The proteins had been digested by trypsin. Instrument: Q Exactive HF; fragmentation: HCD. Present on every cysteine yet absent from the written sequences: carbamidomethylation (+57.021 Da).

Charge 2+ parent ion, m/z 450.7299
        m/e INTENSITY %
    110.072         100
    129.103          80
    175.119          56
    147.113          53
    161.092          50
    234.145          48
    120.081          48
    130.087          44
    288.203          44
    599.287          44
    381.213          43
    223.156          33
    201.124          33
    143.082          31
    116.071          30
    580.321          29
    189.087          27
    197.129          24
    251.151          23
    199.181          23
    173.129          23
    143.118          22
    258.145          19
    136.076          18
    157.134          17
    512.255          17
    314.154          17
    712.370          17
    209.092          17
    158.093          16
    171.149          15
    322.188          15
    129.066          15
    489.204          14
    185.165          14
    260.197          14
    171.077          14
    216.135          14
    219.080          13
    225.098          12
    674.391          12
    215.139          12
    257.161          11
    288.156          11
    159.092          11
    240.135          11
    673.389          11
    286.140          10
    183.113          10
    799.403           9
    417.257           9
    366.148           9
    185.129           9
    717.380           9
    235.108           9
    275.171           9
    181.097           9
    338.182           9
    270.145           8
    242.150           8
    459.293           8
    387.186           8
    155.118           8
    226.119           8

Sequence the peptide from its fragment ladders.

The precursor m/z of 450.7299 at charge 2+ translates to a neutral mass of 899.445 Da.

y fragments, read from the C-terminus, starting with one water and one proton (19.018):
y1 147.113: +128.095 = K
y2 234.145: +87.032 = S
y3 381.213: +147.068 = F
y4 512.255: +131.042 = M
y5 599.287: +87.032 = S
y6 712.370: +113.083 = L/I
y7 799.403: +87.033 = S
Final y -> MH+: 101.05 = T

Peptide match TSLSMFSK; calc. mass 899.442 Da. The ladders do not distinguish L from I.

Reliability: almost certain
Explained peaks: {"120.081": "Imm-F", "129.103": "y1-H2O", "130.087": "y1-NH3", "147.113": "y1", "161.092": "a2", "171.077": "b2-H2O", "189.087": "b2", "216.135": "y2-H2O", "234.145": "y2", "270.145": "int(SLS-H2O)", "288.156": "int(SLS)", "366.148": "int(SMF)", "381.213": "y3", "512.255": "y4", "599.287": "y5", "712.370": "y6", "799.403": "y7"}